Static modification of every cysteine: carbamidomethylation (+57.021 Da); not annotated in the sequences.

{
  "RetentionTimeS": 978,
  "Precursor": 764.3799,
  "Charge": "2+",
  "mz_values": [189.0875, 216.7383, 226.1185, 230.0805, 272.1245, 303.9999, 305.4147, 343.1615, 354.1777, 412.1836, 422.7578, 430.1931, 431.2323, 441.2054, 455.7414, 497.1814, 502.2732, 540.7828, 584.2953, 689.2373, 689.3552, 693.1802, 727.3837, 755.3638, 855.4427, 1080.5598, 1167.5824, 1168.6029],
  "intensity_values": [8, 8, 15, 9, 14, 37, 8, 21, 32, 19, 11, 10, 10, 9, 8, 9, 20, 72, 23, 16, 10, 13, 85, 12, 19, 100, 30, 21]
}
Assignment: STTASPQQPQAQQR (firm, 99%)
Mods: none
Mass error: +1.0 ppm
Protein: Sorbin and SH3 domain containing 1 (SORBS1, A0AAA9TEP2)
Position in protein: 1206-1219
Precursor neutral mass: 1526.745 Da
Order not shown by the fragments: S1-T2, T3-A4, P6-Q7, P9-Q10, Q12-R14
Annotation: 189.0875 [b2], 226.1185 [internal PQ], 272.1245 [b3-H2O], 343.1615 [b4-H2O], 354.1777 [internal PQQ], 430.1931 [b5-H2O], 431.2323 [y3], 441.2054 [internal SPQQ], 502.2732 [y4], 540.7828 [y9++], 584.2953 [y10++], 727.3837 [y6], 755.3638 [precursor-H2O++], 855.4427 [y7], 1080.5598 [y9], 1167.5824 [y10]

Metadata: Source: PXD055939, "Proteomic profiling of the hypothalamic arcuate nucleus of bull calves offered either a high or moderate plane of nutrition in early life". The sample under study is from Bos taurus. The peptides come from proteins digested with trypsin. Recorded with HCD fragmentation (instrument: Q Exactive HF).